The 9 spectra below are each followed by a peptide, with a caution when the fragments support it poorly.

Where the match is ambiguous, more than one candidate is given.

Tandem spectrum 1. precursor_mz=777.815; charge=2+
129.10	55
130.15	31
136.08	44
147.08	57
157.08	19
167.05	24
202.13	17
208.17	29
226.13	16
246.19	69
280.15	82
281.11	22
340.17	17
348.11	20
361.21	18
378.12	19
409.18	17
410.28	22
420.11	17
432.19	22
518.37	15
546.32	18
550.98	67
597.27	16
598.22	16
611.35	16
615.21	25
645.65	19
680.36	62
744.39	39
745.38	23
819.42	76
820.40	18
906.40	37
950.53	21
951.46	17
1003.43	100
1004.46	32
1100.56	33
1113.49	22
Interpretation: S[+79.9663]PLEHS[+79.9663]PSQADVK (high, 99%)
Mods: phosphorylation on S1 and phosphorylation on S6 | Molecular formula: C59H97N17O28P2 | Bond coverage: 6 of 12 | Source protein: Voltage-gated delayed rectifier potassium channel KCNH5 (Kcnh5, Q920E3) | Protein positions: 883-895 | Observed mass: 1553.615 Da
Peak identities: 129.10 y1-H2O+ | 147.08 y1+ | 167.05 b2-H3PO4+ | 246.19 y2+ | 280.15 b3-H3PO4+ | 361.21 y3+ | 378.12 b3+ | 409.18 b4-H3PO4+ | 432.19 y4+ | 546.32 b5-H3PO4+ | 645.65 y11++ or y12-H3PO4++ | 744.39 y7+ | 745.38 y7+ iso1 | 950.53 y9-H3PO4+

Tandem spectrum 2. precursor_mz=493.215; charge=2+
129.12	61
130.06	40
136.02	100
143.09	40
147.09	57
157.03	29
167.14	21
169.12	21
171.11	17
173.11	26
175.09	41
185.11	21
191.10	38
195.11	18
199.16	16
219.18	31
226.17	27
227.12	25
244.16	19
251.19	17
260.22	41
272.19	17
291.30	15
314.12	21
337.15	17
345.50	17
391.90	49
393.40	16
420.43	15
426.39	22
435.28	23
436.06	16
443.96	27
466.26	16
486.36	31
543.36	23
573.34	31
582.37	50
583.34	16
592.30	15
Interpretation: SSS[+79.9663]ASPELK (low, 50%); else SSSAS[+79.9663]PELK (very low, 25%); else SS[+79.9663]SASPELK (very low, 15%); else S[+79.9663]SSASPELK (very low, 10%)
Source protein: Serine/arginine repetitive matrix protein 2 (Srrm2, Q8BTI8) | Protein positions: 1376-1384 | Observed mass: 984.415 Da
Peak identities under the best match: 129.12 y1-H2O+ | 147.09 y1+ or a2+ | 157.03 b2-H2O+ | 175.09 b2+ | 244.16 b3-H3PO4+ | 260.22 y2+ | 314.12 a3+ | 486.36 y4+ | 573.34 y5+

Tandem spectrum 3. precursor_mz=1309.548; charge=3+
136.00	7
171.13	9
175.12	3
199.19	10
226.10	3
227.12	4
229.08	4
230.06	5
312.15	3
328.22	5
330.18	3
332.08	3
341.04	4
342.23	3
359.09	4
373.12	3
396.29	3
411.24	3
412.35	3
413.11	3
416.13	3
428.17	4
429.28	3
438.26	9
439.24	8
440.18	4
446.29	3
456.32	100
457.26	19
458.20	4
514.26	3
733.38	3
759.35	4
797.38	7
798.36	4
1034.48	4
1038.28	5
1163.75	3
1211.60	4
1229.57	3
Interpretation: unassigned
Observed mass: 3925.622 Da

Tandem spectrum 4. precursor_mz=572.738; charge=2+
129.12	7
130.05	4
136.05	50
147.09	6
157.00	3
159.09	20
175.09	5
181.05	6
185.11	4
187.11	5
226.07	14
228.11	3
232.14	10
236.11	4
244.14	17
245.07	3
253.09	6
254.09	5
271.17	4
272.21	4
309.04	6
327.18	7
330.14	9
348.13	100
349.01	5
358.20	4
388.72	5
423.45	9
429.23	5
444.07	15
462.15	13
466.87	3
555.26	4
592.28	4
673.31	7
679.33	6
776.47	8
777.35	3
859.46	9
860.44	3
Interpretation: NSS[+79.9663]PSYANPK (medium, 70%); else NS[+79.9663]SPSYANPK (very low, 25%)
Source protein: Raftlin-2 (Rftn2, Q8CHX7) | Protein positions: 226-235 | Observed mass: 1143.461 Da
Peak identities under the best match: 129.12 y1-H2O+ | 136.05 imm. Y | 147.09 y1+ | 185.11 b2-NH3+ | 226.07 y2-H2O+ | 244.14 y2+ | 271.17 b3-H3PO4+ | 358.20 y3+ | 388.72 y7++ | 423.45 y8-H3PO4++ | 429.23 y4+ | 466.87 y9-H3PO4++ | 592.28 y5+ | 679.33 y6+ | 776.47 y7+ | 777.35 y7+ iso1

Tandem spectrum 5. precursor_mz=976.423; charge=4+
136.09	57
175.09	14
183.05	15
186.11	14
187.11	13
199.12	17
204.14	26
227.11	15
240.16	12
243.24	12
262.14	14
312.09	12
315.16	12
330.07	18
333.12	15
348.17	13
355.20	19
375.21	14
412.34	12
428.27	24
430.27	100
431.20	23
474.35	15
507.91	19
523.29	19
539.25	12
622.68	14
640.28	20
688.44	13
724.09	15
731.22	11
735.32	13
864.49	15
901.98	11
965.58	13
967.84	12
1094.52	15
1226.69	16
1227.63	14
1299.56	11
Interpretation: unidentified
Observed mass: 3901.663 Da

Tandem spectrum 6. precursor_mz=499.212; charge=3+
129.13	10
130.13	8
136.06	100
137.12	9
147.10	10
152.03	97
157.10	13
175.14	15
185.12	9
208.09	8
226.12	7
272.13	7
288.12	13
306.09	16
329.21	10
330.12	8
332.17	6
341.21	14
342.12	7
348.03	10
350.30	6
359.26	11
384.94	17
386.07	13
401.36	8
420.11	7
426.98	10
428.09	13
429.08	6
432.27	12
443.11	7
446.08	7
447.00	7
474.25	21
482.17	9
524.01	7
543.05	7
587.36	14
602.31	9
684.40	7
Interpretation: SPFNSPS[+79.9663]PQDSPR (fairly high, 95%); else SPFNS[+79.9663]PSPQDSPR (very low, 5%)
Mods: phosphorylation on S7 | Molecular formula: C60H91N18O25P | Bond coverage: 9 of 12 | Source protein: Nuclear factor 1 C-type (Nfic, P70255) | Protein positions: 333-345 | Observed mass: 1494.614 Da
Peak identities under the best match: 157.10 a2+ or y1-H2O+ | 175.14 y1+ | 185.12 b2+ | 272.13 y2+ | 332.17 b3+ | 341.21 y3-H2O+ or y6-H2O++ | 359.26 y3+ | 384.94 y7-H3PO4++ | 446.08 b4+ | 474.25 y4+ | 482.17 y8++ | 602.31 y5+

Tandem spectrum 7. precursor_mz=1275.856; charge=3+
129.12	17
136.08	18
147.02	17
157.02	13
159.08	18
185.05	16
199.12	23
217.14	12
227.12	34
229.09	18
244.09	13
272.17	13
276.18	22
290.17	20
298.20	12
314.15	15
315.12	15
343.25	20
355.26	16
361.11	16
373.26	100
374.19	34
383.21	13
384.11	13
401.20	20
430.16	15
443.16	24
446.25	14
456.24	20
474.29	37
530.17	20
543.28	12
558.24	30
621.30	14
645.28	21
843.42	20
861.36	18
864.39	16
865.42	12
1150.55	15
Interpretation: no reliable match
Observed mass: 3824.546 Da

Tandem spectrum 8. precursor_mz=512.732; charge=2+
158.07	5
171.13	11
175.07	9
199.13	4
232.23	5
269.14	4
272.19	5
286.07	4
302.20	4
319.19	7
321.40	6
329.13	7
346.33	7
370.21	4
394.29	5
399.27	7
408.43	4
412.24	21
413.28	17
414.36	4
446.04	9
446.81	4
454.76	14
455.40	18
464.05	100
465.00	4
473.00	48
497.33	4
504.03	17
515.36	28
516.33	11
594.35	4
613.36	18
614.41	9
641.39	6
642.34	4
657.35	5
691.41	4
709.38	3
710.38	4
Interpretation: ERGS[+79.9663]PVSGR (high, 99%)
Mods: phosphorylation on S4 | Molecular formula: C37H66N15O17P | Bond coverage: 5 of 8 | Source protein: Brefeldin A-inhibited guanine nucleotide-exchange protein 2 (Arfgef2, A2A5R2) | Protein positions: 273-281 | Observed mass: 1023.449 Da
Peak identities: 158.07 y1-NH3+ | 175.07 y1+ | 232.23 y2+ | 269.14 b2-NH3+ | 286.07 b2+ | 302.20 y3-NH3+ | 319.19 y3+ | 370.21 y7++ | 412.24 b4-H3PO4+ | 464.05 precursor-H3PO4++ | 497.33 y5-H2O+ | 504.03 precursor-H2O++ | 515.36 y5+ | 516.33 y5+ iso1 | 641.39 y7-H3PO4+

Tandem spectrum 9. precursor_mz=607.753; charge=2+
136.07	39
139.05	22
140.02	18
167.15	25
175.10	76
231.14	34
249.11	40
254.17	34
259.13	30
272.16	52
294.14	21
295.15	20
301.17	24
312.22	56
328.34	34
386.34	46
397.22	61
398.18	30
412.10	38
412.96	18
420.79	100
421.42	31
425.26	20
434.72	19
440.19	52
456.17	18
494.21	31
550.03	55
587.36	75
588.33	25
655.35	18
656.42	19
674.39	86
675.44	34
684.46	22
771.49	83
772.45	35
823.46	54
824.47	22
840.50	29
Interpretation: EFS[+79.9663]PSFQHR (high, 99%)
Mods: phosphorylation on S3 | Molecular formula: C51H72N15O18P | Bond coverage: 6 of 8 | Source protein: Junctophilin-3 (Jph3, Q9ET77) | Protein positions: 418-426 | Observed mass: 1213.491 Da
Peak identities: 175.10 y1+ | 249.11 a2+ | 259.13 b2-H2O+ | 294.14 y2-H2O+ or y4++ | 312.22 y2+ | 386.34 y6++ | 420.79 y7-H3PO4++ | 440.19 y3+ | 587.36 y4+ | 588.33 y4+ iso1 | 656.42 y5-H2O+ | 674.39 y5+ | 675.44 y5+ iso1 | 771.49 y6+ | 772.45 y6+ iso1 | 840.50 y7-H3PO4+

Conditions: Species of origin: Mus musculus. Acquisition instrument: Orbitrap Fusion Lumos. Fragment tolerance: 0.5 m/z.